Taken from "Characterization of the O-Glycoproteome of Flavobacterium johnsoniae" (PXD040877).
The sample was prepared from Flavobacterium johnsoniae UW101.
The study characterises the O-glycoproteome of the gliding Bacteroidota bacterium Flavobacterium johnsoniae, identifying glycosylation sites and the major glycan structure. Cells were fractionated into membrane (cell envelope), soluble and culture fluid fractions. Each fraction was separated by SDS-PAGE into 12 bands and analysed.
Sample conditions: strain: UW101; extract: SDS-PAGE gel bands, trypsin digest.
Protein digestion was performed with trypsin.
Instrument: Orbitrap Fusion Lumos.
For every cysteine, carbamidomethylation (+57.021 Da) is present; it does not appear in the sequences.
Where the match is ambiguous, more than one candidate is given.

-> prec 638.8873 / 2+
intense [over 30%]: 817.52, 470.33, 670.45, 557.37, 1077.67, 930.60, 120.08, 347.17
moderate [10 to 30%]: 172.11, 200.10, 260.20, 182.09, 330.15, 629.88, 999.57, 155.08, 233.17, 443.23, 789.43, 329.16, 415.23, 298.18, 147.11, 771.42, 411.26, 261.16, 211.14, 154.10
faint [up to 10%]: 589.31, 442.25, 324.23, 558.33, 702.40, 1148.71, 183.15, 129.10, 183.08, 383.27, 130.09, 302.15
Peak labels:
m/z 147.11: y1
m/z 260.20: y2
m/z 470.33: y4
m/z 557.37: y5
m/z 670.45: y6
m/z 817.52: y7
m/z 930.60: y8
m/z 1077.67: y9
m/z 1148.71: y10
m/z 200.10: b2
m/z 347.17: b3
m/z 129.10: y1-H2O
m/z 130.09: y1-NH3
m/z 182.09: b2-H2O
m/z 183.08: b2-NH3
m/z 329.16: b3-H2O
m/z 330.15: b3-NH3
m/z 442.25: b4-H2O
m/z 443.23: b4-NH3
m/z 589.31: b5-H2O
m/z 702.40: b6-H2O
m/z 789.43: b7-H2O
m/z 999.57: b9-H2O
m/z 172.11: a2
m/z 629.88: precursor-H2O(2+)
m/z 183.15: int. PI-CO
m/z 211.14: int. PI
m/z 233.17: int. FL-CO
m/z 261.16: int. FL
m/z 298.18: int. LSP
m/z 324.23: int. PII
m/z 411.26: int. LSPI
m/z 120.08: immonium F
Call: QAFLFLSPIIK [0.99]
Modified residues: none
Formula: C64H101N13O14
Precursor mass error: +0.7 ppm
Matched intensity: 91%
Protein: Gingipain domain-containing protein (Fjoh_1556, A5FJM8)
Protein's organism: Flavobacterium johnsoniae